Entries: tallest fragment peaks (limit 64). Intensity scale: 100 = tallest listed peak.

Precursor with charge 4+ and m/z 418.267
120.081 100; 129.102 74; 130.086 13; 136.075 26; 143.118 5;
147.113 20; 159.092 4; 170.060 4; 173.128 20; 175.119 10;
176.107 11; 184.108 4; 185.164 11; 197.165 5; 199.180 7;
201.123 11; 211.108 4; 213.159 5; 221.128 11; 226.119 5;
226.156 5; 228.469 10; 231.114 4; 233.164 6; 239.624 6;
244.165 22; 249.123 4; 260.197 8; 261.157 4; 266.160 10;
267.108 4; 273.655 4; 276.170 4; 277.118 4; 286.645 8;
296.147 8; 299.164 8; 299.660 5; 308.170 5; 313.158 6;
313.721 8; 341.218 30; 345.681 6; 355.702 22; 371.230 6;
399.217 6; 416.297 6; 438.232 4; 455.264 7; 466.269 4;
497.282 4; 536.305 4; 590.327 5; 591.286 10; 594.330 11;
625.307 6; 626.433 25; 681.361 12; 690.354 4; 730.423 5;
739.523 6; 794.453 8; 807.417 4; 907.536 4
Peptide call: KLPQVEHVLPLLKR
How sure: probable, 90%
Modifications: none | Molecular formula: C78H136N22O18 | Calculated monoisotopic mass: 1669.0403 Da | Bond coverage: 4 of 13 | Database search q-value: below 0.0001 | From protein: Exosome RNA helicase MTR4 (MTREX, P42285) | Protein's organism: Homo sapiens | Neutral mass: 1669.039 Da | Residues the ladder does not order: K1-V8, P10-L11, L12-K13
Explained peaks: 175.119 [y1+], 313.721 [y5++], 416.297 [y3+], 466.269 [b8++], 626.433 [y5+], 739.523 [y6+]
Probably co-isolated: HKPDFISLFKNPPK/4 at m/z 417.74, with 147.113 [y1+], 244.165 [y2+], 266.160 [b2+], 341.218 [y3+], 455.264 [y4+], 625.307 [b5+], 730.423 [y6+]

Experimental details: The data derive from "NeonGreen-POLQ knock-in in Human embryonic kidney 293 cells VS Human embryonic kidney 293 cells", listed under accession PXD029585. The sample originates from Homo sapiens. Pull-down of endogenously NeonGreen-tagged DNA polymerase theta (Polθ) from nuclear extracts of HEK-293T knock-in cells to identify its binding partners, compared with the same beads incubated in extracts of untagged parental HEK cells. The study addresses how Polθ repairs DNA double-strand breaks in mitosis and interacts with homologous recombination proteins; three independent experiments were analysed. Sample conditions: strain: HEK-293T; material: nuclear extract; extract: mNeonGreen-Trap immunoprecipitation. Digest: trypsin. Peptides were fragmented with HCD and the spectra were recorded on Orbitrap Exploris 480.